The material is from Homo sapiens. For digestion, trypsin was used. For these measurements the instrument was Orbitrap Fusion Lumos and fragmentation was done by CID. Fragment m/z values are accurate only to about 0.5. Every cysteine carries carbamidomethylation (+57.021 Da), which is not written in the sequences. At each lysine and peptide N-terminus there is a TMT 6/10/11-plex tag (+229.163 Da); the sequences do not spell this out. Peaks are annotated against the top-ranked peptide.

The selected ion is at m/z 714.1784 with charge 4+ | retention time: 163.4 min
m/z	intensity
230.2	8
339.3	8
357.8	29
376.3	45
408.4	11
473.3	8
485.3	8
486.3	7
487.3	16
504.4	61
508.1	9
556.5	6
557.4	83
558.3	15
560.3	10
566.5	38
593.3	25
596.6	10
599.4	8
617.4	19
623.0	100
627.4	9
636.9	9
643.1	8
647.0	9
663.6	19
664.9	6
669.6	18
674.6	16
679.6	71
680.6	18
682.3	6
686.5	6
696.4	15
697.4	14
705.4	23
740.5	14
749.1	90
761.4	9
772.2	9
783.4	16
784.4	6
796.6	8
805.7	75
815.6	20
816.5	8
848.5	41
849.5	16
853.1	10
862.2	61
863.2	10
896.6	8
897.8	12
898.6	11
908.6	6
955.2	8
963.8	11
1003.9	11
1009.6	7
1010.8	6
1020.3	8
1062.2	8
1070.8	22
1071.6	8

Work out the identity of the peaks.
376.3 → y1 +K
504.4 → y2 +Q
617.4 → y3 +L
357.8 → y4++ +P
815.6 → y5 +T
408.4 → y5++
749.1 → y11++
805.7 → y12++ +L
862.2 → y13++ +I
1003.9 → y16++ +PSV
593.3 → b3 +YSL
761.4 → b5 +PA
473.3 → b7++ +SP
566.5 → b9++ +SV
623.0 → b10++ +I
679.6 → b11++ +L
963.8 → b16++
1020.3 → b17++ +L
1070.8 → b18++ +T
487.3 → y2-NH3
599.4 → y3-H2O
796.6 → y12-H2O++
853.1 → y13-H2O++
848.5 → b6 or b14++
816.5 → y5 13C

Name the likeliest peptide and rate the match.
YSLPASPSVILPIQVMLTPLQK
Certainty: confident

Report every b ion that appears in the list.
b3, b5, b7, b9, b10, b11, b16, b17 and b18.

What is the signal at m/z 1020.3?
Peak at m/z 1020.3, assigned b17++: the first 17 residues (YSLPASPSVILPIQVML), charge 2+.

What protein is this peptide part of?
RAD50-interacting protein 1 (RINT1, Q6NUQ1), residues 294 to 315.